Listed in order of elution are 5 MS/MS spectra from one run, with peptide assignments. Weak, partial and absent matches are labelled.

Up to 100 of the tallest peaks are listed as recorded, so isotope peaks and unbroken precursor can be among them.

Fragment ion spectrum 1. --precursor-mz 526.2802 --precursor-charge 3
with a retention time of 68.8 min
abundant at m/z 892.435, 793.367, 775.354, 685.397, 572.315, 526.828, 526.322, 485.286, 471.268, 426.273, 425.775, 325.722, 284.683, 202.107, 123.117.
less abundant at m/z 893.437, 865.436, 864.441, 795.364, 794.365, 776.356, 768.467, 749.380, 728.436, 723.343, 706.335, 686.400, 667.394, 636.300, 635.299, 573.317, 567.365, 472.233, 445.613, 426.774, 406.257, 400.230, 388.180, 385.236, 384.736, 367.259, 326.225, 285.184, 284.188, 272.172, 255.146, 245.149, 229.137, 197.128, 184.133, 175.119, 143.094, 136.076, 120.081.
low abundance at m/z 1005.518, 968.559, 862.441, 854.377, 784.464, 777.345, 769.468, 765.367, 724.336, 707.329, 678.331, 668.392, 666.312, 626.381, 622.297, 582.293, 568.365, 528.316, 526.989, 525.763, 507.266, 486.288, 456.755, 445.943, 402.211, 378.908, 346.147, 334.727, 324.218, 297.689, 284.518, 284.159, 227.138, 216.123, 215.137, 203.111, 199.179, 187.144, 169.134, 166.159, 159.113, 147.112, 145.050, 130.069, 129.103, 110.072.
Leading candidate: (+42.01)-RC(+57.02)LYASVLTAQPR (75%); none of these (25%)
Neutral mass: 1575.819 Da
Fragment ions: 572.315 = y5, 685.397 = y6, 892.435 = b7, 793.367 = b6, 471.268 = y4, 775.354 = b6-18, 864.441 = a7, 635.299 = b4, 573.317 = y5+i, 686.400 = y6+i, 706.335 = b5, 272.172 = y2, 893.437 = b7+i, 136.076 = Y immonium, 400.230 = y3, 255.146 = y2-17, 794.365 = b6+i, 776.356 = b6-18+i, 636.300 = b4+i, 175.119 = y1, 472.233 = b3, 388.180 = b6-18^2, 667.394 = y6-18, 1005.518 = b8, 765.367 = a6, 784.464 = y7, 668.392 = y6-18+i

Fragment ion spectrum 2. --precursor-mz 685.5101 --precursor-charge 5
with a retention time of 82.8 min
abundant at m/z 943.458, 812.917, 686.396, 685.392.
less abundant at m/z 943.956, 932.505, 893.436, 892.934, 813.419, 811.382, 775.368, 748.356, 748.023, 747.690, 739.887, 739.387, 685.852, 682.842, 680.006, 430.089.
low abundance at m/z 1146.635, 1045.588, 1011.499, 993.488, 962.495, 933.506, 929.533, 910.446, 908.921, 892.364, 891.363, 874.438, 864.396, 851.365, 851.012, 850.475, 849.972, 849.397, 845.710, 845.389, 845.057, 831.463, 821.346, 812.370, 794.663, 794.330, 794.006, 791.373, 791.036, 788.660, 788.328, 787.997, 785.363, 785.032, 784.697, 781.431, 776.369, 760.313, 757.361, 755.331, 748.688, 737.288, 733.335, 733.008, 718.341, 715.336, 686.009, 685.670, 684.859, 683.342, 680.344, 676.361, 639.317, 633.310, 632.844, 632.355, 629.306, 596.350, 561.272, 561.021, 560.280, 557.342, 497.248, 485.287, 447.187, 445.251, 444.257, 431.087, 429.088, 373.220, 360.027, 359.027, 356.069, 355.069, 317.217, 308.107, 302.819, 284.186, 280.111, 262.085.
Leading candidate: C(+57.02)FSIDNPGYEPEVVAVHPGGDTVAVGGTDGNVR plus a calcium ion in place of two protons (+37.947 Da), site not determined (90%)
Neutral mass: 3422.514 Da
Fragment ions: 748.023 = y23^3+i, 747.690 = y23^3, 775.368 = y8, 748.356 = y23^3+2i, 445.251 = y4, 748.688 = y23^3+3i, 845.389 = y25^3+i, 737.288 = b6, 891.363 = b8, 776.369 = y8+i, 755.331 = y16^2, 757.361 = y8-18, 845.057 = y25^3, 280.111 = a2, 718.341 = y7, 560.280 = y5, 892.364 = b8+i, 308.107 = b2, 874.438 = y9, 864.396 = y18-18^2, 715.336 = y22^3, 447.187 = int(PGYE), 908.921 = y19^2

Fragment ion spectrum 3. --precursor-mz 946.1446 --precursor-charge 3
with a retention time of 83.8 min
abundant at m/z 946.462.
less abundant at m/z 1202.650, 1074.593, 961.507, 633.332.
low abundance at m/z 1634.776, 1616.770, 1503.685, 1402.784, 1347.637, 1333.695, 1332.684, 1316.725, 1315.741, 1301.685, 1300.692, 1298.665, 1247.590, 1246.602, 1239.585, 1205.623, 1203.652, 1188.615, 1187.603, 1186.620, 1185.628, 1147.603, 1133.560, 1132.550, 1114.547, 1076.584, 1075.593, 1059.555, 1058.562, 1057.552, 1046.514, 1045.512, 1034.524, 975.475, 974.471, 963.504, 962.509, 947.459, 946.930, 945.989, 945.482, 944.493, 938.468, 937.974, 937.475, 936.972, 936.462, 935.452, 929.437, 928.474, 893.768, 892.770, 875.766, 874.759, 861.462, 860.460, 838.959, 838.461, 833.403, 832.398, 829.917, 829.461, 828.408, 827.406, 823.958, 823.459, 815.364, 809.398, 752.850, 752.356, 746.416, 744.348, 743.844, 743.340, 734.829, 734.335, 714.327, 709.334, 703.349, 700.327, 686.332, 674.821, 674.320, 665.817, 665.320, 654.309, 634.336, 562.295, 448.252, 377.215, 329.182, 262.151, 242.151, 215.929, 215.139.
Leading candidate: FAAEH(+57.02)TIFASNTSSLQITNIANATTR (30%); FAAE(+57.02)HTIFASNTSSLQITNIANATTR (30%); (+57.02)-FAAEHTIFASNTSSLQITNIANATTR (10%); none of these (30%)
Same sequence; the site is what is uncertain.
Neutral mass: 2835.412 Da
Fragment ions for the leading candidate: 961.507 = y9, 1074.593 = y10, 633.332 = y6, 1202.650 = y11, 962.509 = y9+i, 860.460 = y8, 1075.593 = y10+i, 1203.652 = y11+i, 1045.512 = b9, 562.295 = y5, 827.406 = b7, 746.416 = y7, 963.504 = y9+2i, 634.336 = y6+i, 1046.514 = b9+i, 974.471 = b8, 674.320 = b12^2, 1185.628 = y11-17, 1132.550 = b10, 861.462 = y8+i, 809.398 = b7-18, 448.252 = y4, 242.151 = int(LQ), 714.327 = b6, 1503.685 = b14-18, 752.356 = b14-18^2, 1315.741 = y12, 1347.637 = b12, 329.182 = int(SLQ), 1634.776 = b15, 665.817 = b12-18^2+i, 377.215 = y3, 975.475 = b8+i, 674.821 = b12^2+i, 686.332 = a6, 1616.770 = b15-18, 828.408 = b7+i, 1133.560 = b10+i, 215.139 = int(TI), 665.320 = b12-18^2

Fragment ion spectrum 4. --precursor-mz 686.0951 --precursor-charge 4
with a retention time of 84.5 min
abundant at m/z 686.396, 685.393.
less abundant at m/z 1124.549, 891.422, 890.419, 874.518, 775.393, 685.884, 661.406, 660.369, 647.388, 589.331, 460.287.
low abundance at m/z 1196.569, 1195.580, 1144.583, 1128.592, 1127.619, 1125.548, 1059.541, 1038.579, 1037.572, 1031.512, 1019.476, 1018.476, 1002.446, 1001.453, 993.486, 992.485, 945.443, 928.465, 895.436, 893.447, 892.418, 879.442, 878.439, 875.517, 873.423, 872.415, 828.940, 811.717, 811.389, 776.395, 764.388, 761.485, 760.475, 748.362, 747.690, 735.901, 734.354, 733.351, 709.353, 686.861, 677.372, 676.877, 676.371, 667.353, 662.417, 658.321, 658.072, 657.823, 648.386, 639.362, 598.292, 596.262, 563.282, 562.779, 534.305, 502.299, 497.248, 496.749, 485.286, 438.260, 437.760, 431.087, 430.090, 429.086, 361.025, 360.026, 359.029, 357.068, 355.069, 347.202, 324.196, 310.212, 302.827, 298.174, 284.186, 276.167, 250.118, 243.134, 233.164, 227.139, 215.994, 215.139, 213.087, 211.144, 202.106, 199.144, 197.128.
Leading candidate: LPVLEN(+0.98)GKPDTSFFAPDC(+57.02)IHLNQK (90%)
Neutral mass: 2740.351 Da
Residues the ladder does not order: L4-N6, G7-K8, P9-S12, P16-I19, L21-K24
Fragment ions: 1124.549 = y9, 562.779 = y9^2, 563.282 = y9^2+i, 1125.548 = y9+i, 811.389 = y21^3, 211.144 = b2, 658.321 = y23^4+2i, 639.362 = y5, 310.212 = b3, 1195.580 = y10, 945.443 = y16^2, 598.292 = y10^2, 657.823 = y23^4, 895.436 = y7-17, 658.072 = y23^4+i, 811.717 = y21^3+i, 502.299 = y4, 667.353 = b6, 497.248 = y12^3

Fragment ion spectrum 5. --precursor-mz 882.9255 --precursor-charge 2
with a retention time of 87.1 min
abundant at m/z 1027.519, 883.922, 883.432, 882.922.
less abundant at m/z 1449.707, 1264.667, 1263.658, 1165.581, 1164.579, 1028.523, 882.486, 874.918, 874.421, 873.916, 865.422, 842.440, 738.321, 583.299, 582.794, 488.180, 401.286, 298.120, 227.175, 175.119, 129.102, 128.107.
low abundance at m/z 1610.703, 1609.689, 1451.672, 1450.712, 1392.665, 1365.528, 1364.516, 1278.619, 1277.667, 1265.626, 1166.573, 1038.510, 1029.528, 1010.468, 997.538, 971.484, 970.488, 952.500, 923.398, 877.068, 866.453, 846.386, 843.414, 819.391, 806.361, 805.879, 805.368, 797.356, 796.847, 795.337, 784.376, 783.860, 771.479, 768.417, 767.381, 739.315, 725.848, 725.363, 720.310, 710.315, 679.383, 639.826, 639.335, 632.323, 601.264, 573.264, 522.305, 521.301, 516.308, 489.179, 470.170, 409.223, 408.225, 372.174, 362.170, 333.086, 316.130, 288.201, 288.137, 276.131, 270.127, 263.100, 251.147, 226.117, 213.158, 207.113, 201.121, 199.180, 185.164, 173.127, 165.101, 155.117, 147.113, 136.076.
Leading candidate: (+42.01)-IC(+57.02)GDIHGQYYDLLR (85%); none of these (15%)
Neutral mass: 1763.836 Da
Residues the ladder does not order: none
Fragment ions: 882.922 = parent^2, 1027.519 = y8, 1164.579 = y9, 488.180 = b4, 1028.523 = y8+i, 582.794 = y9^2, 874.421 = parent-18^2+i, 873.916 = parent-18^2, 1165.581 = y9+i, 401.286 = y3, 874.918 = parent-18^2+2i, 175.119 = y1, 128.107 = a1, 1449.707 = y12, 227.175 = int(LL), 583.299 = y9^2+i, 738.321 = b6, 842.440 = y6, 298.120 = b2-18, 1450.712 = y12+i, 136.076 = Y immonium, 805.368 = y13^2, 1029.528 = y8+2i, 199.180 = int(LL-28), 725.363 = y12^2, 316.130 = b2, 573.264 = a5, 970.488 = y7, 639.335 = y10^2, 470.170 = b4-18, 601.264 = b5, 679.383 = y5, 1277.667 = y10, 333.086 = int(C(+57.02)GD), 288.137 = a2, 720.310 = b6-18, 288.201 = y2, 923.398 = b8, 739.315 = b12^2, 516.308 = y4, 1392.665 = y11, 796.847 = y13-17^2, 971.484 = y7+i, 797.356 = y13-17^2+i, 251.147 = int(IH), 795.337 = b7, 952.500 = y7-18

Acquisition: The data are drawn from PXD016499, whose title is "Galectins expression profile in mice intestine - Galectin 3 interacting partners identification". Sample species: Mus musculus. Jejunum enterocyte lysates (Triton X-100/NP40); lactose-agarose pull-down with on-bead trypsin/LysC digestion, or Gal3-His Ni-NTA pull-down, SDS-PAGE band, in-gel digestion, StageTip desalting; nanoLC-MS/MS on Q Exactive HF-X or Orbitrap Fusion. Sample conditions: strain: C57BL/6; material: jejunum enterocytes. enzyme=trypsin. Fragmentation mode: HCD.